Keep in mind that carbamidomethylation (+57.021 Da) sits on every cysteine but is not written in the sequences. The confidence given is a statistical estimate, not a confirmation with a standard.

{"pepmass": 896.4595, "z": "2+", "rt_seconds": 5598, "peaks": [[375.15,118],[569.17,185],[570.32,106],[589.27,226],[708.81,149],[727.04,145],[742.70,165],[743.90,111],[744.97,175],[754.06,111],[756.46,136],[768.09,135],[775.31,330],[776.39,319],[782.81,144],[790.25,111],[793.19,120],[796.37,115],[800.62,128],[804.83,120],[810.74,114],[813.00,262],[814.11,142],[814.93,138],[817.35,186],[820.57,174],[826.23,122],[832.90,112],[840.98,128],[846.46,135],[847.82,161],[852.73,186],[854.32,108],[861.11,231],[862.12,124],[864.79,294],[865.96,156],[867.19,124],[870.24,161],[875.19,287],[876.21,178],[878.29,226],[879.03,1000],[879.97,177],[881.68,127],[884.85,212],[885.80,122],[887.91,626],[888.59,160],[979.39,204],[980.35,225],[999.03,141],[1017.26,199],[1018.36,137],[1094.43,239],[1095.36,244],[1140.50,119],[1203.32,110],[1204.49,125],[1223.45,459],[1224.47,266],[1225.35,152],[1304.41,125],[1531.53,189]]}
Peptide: VALDAVEDGFGETLLSR
P(correct): 0.99
Modified residues: none
Precursor error: -0.3 ppm
Intensity explained: 23%
Protein match: Small ribosomal subunit protein bS1 (rpsA, P0AG69)
Position in protein: 70-86
Protein's organism: Escherichia coli
Measured neutral mass: 1790.904 Da
Order not fixed by the main ion series: V1-V6, G11-E12, L15-R17
Matched peaks:
375.15	y3 +LSR
589.27	y5 +TL
775.31	y7 +GE
979.39	y9 +GF
1094.43	y10 +D
1223.45	y11 +E
569.17	b6
870.24	b9 +EDG
1017.26	b10 +F
1203.32	b12 +GE
1304.41	b13 +T
1018.36	b10 iso1
1224.47	y11 iso1

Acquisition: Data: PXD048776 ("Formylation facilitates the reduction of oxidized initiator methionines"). Sample from Escherichia coli. Sample details: method: C18 nanoLC, Orbitrap Fusion Lumos, positive mode, DDA CID. Peptides were produced with trypsin as the protease. Fragmentation technique: CID. Low-resolution MS/MS; allow 0.5 m/z on fragment masses.